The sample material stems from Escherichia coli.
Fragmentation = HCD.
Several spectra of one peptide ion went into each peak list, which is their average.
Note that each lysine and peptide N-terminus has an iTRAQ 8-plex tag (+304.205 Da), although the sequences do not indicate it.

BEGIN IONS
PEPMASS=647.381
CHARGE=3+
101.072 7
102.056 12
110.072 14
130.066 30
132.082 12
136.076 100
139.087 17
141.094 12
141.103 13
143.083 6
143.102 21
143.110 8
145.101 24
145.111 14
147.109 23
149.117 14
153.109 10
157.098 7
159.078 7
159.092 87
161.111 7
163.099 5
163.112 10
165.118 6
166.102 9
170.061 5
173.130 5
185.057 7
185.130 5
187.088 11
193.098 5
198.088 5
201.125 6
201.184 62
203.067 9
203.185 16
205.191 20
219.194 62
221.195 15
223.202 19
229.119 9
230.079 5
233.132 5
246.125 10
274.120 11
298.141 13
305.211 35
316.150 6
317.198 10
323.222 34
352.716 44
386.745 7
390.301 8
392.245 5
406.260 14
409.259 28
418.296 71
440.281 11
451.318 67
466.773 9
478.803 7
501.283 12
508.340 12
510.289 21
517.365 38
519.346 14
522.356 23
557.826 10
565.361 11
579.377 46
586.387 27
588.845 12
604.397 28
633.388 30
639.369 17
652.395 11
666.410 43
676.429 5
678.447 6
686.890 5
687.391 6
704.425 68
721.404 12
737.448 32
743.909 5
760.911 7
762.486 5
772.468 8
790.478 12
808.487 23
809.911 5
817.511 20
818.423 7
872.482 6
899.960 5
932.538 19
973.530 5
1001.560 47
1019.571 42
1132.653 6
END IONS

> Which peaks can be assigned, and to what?
y1 = 451.32 | y2 = 522.36 | y3 = 579.38 | y4 = 666.41 | y5 = 737.45 | y6 = 808.49 | b1 = 406.26 | b2 = 519.35 | b3 = 633.39 | b4 = 704.43 | b5 = 817.51 | b6 = 932.54 | b7 = 1019.57 | b8 = 1132.65 | y6-18 = 790.48 | b7-18 = 1001.56 | a4 = 676.43 | int. IDS-18 = 298.14 | int. IDS = 316.15 | intact tag = 305.21

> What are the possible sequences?
TLNAIDSLAASGAK
Estimated probability: 99%

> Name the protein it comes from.
L-arabinose-binding periplasmic protein (araF, P02924), residues 69 to 82.

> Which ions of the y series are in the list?
y1, y2, y3, y4, y5 and y6.

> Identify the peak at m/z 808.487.
The annotation at m/z 808.487 is y6, which stands for the last 6 residues (AASGAK), charge 1+.

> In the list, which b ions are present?
b1, b2, b3, b4, b5, b6, b7 and b8.